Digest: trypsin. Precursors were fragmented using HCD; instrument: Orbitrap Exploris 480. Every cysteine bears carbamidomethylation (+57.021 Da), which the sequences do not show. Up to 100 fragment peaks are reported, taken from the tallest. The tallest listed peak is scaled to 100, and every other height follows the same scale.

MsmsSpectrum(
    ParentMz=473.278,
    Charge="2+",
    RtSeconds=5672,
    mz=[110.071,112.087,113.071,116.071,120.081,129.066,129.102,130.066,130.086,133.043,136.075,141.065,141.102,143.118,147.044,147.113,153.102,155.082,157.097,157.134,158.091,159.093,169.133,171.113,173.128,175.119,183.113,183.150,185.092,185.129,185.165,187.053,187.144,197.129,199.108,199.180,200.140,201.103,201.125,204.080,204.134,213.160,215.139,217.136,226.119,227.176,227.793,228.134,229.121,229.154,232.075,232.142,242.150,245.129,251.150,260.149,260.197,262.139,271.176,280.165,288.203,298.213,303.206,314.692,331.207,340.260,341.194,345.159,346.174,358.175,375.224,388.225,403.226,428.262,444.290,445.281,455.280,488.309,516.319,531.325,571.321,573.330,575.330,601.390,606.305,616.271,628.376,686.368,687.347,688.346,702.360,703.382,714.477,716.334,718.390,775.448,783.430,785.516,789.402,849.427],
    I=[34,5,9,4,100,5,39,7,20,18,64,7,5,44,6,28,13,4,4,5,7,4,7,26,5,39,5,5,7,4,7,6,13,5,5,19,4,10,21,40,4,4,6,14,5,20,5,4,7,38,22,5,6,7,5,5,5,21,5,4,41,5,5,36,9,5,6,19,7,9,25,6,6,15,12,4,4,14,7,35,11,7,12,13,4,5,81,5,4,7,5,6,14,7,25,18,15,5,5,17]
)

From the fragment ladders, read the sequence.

Precursor m/z = 473.278, charge = 2+, neutral mass = 944.541 Da.

y ladder, read from the C-terminal end, beginning with water plus a proton (19.018):
y1 147.113: +128.095 = K
y2 262.139: +115.026 = D
y3 375.224: +113.085 = L/I
y4 488.309: +113.085 = L/I
y5 601.390: +113.081 = L/I
y6 714.477: +113.087 = L/I
y7 785.516: +71.039 = A
From: last y ion; to: whole peptide (MH+); difference: 160.03 = C(+57.02)

b ions, from the N-terminus, starting at a proton (1.007):
b2 232.075: +231.068 = a gap that may be A + C(+57.02) (this step gives no order)
b3 345.159: +113.084 = L/I
b5 571.321: +226.162 = tentatively L/I + L/I
Final b -> MH+ less water: 356.22 = a gap (residues unknown)

CALLILDK, calculated mass 944.536 Da, is the peptide that was matched. The steps do not tell L from I, so the letters chosen there are not shown by the ladders.

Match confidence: probable
Matched peaks: 147.11 y1 +K, 262.14 y2 +D, 375.22 y3 +L, 488.31 y4 +I, 601.39 y5 +L, 714.48 y6 +L, 785.52 y7 +A, 232.08 b2 +CA, 345.16 b3 +L, 571.32 b5 +LI, 129.10 y1-H2O, 130.09 y1-NH3, 133.04 a1, 204.08 a2